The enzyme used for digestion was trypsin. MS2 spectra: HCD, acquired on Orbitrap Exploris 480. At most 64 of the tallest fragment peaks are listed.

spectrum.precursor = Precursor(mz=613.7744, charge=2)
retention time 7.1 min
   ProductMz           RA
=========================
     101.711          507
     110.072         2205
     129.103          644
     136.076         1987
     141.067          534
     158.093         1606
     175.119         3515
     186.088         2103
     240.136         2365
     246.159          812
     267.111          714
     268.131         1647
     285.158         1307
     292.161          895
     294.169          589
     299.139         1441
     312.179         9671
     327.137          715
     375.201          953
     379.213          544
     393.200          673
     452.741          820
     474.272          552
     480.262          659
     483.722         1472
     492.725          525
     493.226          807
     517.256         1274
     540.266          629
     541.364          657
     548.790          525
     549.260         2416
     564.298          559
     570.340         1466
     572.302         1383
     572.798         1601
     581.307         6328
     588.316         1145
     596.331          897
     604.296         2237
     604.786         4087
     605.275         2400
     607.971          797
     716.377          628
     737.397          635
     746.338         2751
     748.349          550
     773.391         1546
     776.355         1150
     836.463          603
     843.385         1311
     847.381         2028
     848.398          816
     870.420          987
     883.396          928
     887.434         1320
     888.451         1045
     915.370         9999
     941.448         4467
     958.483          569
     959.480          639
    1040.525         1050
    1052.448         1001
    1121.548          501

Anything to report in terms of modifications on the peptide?
Negative.

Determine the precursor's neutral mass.
1225.534 Da, obtained as 2 × (m/z − 1.00728).

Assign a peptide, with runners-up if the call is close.
YYAMDRDHR (confidence 98%)

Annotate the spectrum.
175.119 y1, 312.179 y2, 292.161 y4++, 327.137 b2, 915.370 b7, 158.093 y1-NH3, 294.169 y2-H2O, 883.396 y7-NH3, 299.139 a2, 110.072 Imm-H, 136.076 Imm-Y
Another precursor seems to contribute: AGIHTPEESER, 2+, precursor 613.30. Ions: 379.213 b4, 480.262 b5, 746.338 y6, 847.381 y7